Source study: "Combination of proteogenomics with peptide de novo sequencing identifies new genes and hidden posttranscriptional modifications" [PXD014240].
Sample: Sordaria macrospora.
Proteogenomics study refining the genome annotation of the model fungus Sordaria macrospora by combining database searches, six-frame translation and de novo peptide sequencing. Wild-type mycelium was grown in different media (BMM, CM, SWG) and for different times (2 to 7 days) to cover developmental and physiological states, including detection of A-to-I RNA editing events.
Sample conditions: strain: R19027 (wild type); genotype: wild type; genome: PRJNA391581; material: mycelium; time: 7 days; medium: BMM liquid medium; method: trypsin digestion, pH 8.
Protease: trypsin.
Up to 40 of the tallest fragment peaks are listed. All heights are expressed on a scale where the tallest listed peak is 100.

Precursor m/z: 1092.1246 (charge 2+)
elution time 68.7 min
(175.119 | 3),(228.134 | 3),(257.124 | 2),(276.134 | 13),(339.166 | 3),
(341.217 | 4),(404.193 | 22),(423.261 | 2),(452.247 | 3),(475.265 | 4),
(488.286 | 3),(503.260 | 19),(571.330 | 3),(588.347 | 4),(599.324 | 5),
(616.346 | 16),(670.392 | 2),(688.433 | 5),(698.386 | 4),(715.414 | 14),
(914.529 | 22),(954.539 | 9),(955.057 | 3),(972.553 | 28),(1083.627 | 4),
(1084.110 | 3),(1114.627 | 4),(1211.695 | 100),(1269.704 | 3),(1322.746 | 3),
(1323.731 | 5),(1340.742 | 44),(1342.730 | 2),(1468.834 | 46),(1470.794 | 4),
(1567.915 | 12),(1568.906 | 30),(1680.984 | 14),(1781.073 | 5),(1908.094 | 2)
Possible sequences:
  FQQVLVKEPSIPETVSILR (prob. 99%)
Theoretical neutral mass: 2182.2362 Da | Mass error: -0.7 ppm | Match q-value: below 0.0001 | Neutral mass: 2182.235 Da
Labelled peaks: 175.119 y1+ | 688.433 y6+ | 914.529 y8+ | 1211.695 y11+ | 1340.742 y12+ | 1468.834 y13+ | 1567.915 y14+ | 1680.984 y15+ | 1908.094 y17+ | 276.134 b2+ | 404.193 b3+ | 503.260 b4+ | 616.346 b5+ | 715.414 b6+ | 972.553 b8+ | 599.324 b5-NH3+ | 698.386 b6-NH3+ | 954.539 b8-H2O+ | 475.265 a4+ | 588.347 a5+ | 228.134 internal-QV | 257.124 internal-QQ | 341.217 internal-QVL